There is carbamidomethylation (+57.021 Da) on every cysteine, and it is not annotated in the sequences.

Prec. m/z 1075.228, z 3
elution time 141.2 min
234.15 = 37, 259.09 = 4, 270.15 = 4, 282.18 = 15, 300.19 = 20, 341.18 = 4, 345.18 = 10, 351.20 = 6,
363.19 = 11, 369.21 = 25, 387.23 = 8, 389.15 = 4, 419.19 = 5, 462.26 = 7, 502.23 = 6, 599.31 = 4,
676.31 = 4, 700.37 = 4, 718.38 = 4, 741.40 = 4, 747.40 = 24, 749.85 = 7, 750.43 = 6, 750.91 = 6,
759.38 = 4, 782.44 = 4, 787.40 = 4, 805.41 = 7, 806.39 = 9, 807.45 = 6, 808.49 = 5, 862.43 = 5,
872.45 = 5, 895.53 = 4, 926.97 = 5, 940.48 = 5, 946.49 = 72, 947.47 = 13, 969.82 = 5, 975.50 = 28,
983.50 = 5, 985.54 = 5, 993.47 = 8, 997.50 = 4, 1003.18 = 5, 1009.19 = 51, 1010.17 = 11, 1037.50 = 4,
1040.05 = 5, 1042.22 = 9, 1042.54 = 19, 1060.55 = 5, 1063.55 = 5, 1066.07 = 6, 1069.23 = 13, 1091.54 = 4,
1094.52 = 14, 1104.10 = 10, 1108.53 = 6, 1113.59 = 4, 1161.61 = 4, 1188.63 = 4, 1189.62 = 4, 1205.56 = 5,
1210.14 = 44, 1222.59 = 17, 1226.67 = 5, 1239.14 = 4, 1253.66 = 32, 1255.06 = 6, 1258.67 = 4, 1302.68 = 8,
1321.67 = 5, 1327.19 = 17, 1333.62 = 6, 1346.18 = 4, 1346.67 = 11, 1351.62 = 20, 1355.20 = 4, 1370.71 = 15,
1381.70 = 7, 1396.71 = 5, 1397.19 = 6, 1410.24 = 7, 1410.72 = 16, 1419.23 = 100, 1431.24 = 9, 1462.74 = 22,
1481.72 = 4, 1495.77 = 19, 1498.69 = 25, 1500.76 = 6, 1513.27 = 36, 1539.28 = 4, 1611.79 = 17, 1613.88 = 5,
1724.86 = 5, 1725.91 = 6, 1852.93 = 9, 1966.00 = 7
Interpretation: VVTSPSFSPDKILGAILFEQTMDREVESK
Confidence: 99%
Other contenders: n/a
Monoisotopic mass: 3222.6482 Da; Backbone bonds with an ion: 25 of 28; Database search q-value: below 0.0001; Protein match: Fructose-bisphosphate aldolase class 1 (fda, A0A0D3QAU1); Species: Staphylococcus aureus; Precursor neutral mass: 3222.662 Da; Order not fixed by the main ion series: G14-A15, R24-E25
Peak identities: y25(2+) = 1419.23, y27(3+) = 1009.19, y21(2+) = 1210.14, y2 = 234.15, y27(2+) = 1513.27, y22(2+) = 1253.66, y26(3+) = 975.50, y12 = 1498.69, b4-H2O = 369.21, y6 = 747.40, y26(2+) = 1462.74, b3 = 300.19, y11 = 1351.62, b27(2+) = 1495.77, y23(2+) = 1327.19, y13 = 1611.79, y10 = 1222.59, y25-NH3(2+) = 1410.72, b3-H2O = 282.18, y24(2+) = 1370.71, y9 = 1094.52, prec-H2O(3+) = 1069.23, y3 = 363.19, y3-H2O = 345.18, y19(2+) = 1104.10, b26(2+) = 1431.24, y16 = 1852.93, y13(2+) = 806.39, b4 = 387.23, y8 = 993.47, y25-H2O(2+) = 1410.24, y17 = 1966.00, y4 = 462.26, b8 = 805.41, y12(2+) = 749.85, b25(2+) = 1381.70, y11-H2O = 1333.62, y10-NH3 = 1205.56, y16(2+) = 926.97, y17(2+) = 983.50, y7 = 862.43, y14 = 1724.86, int(SPSF) = 419.19, y18(2+) = 1040.05, b12 = 1258.67, b23(2+) = 1239.14, b7-H2O = 700.37, b8-H2O = 787.40, b28(2+) = 1539.28, y11(2+) = 676.31, int(PDK) = 341.18, b7 = 718.38, y20(2+) = 1161.61, b15-H2O(2+) = 741.40

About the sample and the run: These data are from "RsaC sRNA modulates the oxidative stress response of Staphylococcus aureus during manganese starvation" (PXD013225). The sample was prepared from Staphylococcus aureus. Conditions of this sample: material: cytoplasmic proteins; method: label-free nanoLC-MS/MS. Digestion enzyme: trypsin.